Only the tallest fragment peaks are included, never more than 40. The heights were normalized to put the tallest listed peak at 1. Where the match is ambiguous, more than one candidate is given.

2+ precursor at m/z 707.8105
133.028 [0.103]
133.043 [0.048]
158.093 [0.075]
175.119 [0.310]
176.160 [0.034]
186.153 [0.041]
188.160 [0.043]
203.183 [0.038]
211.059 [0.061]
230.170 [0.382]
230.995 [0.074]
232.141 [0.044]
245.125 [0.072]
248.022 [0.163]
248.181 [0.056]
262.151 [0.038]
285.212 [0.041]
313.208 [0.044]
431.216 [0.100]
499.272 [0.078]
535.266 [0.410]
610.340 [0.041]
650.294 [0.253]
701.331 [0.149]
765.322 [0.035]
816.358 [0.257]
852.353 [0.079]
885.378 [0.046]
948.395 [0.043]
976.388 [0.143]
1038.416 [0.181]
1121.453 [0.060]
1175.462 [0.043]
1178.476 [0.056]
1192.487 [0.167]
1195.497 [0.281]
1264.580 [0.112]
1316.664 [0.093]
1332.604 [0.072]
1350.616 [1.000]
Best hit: (tmt)-M(ox)GESDDC(cam)ISR (0.99)
Modifications: a TMT 6/10/11-plex tag on the N-terminus, oxidation on M1 and carbamidomethylation on C7
Share of listed intensity explained: 42%
Backbone bonds with an ion: 6 of 9
Observed mass: 1413.606 Da
Stretches of unproven order: G2-E3, S4-D5, C7-I8
Peak labels: imm C(cam) (133.04), y1-NH3 (158.09), y1 (175.12), whole tag (230.17), y2-NH3 (245.13), y2 (262.15), b3-CH4SO (499.27), y4 (535.27), b5-CH4SO (701.33), b5 (765.32), b6-CH4SO (816.36), y7 (852.35), b7-CH4SO (976.39), y9 (1038.42)

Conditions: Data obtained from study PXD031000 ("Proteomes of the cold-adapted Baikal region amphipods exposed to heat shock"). Sample conditions: organism: Eulimnogammarus cyaneus; material: whole body; mixed conditions: heat shock (24.6 °C, 24 h), control 6 °C before and after exposition, pooled reference. Protease used: trypsin. Source instrument: Q Exactive. Charge deconvolution was applied to those fragments whose charge was readable.